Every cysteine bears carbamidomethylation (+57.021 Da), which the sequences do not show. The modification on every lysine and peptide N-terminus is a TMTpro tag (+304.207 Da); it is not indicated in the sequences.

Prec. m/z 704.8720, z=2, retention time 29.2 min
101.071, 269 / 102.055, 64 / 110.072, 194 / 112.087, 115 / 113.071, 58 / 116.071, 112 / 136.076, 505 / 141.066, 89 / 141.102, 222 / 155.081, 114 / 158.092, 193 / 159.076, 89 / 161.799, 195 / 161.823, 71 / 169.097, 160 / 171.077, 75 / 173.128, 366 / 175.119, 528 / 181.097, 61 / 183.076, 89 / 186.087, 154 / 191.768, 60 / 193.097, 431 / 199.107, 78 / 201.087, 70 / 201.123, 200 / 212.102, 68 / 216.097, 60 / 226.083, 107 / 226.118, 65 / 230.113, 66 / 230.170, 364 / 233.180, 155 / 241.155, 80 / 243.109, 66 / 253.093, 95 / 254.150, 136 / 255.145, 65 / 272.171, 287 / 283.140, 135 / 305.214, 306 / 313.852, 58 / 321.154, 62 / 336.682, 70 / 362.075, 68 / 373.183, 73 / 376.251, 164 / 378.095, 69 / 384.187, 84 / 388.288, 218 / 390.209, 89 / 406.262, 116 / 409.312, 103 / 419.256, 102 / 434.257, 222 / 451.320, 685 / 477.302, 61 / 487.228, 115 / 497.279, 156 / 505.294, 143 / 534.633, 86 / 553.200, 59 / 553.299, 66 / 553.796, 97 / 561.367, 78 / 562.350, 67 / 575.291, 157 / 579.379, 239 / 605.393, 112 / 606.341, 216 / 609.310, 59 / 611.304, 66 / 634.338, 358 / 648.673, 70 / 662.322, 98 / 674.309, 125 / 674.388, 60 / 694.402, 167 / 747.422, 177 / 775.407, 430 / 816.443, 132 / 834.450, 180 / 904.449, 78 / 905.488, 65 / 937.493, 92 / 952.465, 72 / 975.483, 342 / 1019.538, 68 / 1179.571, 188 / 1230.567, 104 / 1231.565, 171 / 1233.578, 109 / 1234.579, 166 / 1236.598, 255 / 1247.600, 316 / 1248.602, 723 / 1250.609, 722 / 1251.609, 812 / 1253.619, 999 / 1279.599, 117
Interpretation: EAELSANQSR - 99%
PTMs: only the fixed ones | Chemical formula: C51[13C]7H98N16[15N]2O22 | Precursor mass error: +1.1 ppm | Share of listed intensity explained: 26% | Bond coverage: 8 of 9 | Source protein: Spectrin alpha chain, non-erythrocytic 1 (SPTAN1, Q13813) | Taxon: Homo sapiens | Neutral mass: 1407.729 Da | Peptide ends: one end was not made by the enzyme
Assigned peaks: imm Q (101.071); imm E (102.055); imm R-NH3 (112.087); y1-NH3 (158.092); y1 (175.119); whole tag (305.214); y3-NH3 (373.183); y3 (390.209); a1 (406.262); b1 (434.257); a2 (477.302); y4-NH3 (487.228); b2 (505.294); y5 (575.291); a3 (606.341); b3 (634.338); y6 (662.322); b4 (747.422); y7 (775.407); b5-H2O (816.443); b5 (834.450); y8 (904.449); b6 (905.488); y9 (975.483); b7 (1019.538)

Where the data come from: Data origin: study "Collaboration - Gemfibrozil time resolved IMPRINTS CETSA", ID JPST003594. The sample under study is from Homo sapiens. Proteolysis was carried out with trypsin. Instrument: Q Exactive (fragmentation by HCD).